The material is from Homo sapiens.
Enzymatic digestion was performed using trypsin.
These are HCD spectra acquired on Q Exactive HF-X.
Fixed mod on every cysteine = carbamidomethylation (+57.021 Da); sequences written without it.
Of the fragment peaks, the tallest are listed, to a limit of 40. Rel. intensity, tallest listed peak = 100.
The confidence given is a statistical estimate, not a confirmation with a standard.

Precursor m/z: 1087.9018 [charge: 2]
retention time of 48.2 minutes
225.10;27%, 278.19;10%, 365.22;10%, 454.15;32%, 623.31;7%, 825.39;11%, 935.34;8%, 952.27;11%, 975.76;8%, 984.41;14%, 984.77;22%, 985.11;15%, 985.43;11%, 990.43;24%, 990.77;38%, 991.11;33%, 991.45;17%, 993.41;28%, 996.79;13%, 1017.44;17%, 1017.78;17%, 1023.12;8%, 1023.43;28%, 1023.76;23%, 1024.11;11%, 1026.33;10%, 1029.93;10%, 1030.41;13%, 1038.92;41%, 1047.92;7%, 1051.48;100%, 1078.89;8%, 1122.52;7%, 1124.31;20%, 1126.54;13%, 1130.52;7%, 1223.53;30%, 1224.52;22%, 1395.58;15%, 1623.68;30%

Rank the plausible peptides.
HSCS(+79.97)PMGDGDPEAMEESPR(+6.02), probability 0.98

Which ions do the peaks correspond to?
225.10 b(2), 278.19 y(2), 365.22 y(3), 454.15 b(4)-H3PO4, 623.31 y(5), 825.39 y(7), 952.27 b(8), 1026.33 b(10)-H3PO4, 1038.92 parent-H3PO4²⁺, 1051.48 y(9), 1078.89 parent-H2O²⁺, 1124.31 b(10), 1223.53 y(11), 1395.58 y(13), 1623.68 y(15)

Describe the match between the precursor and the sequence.
+2.0 ppm, based on a calculated m/z of 1087.8997.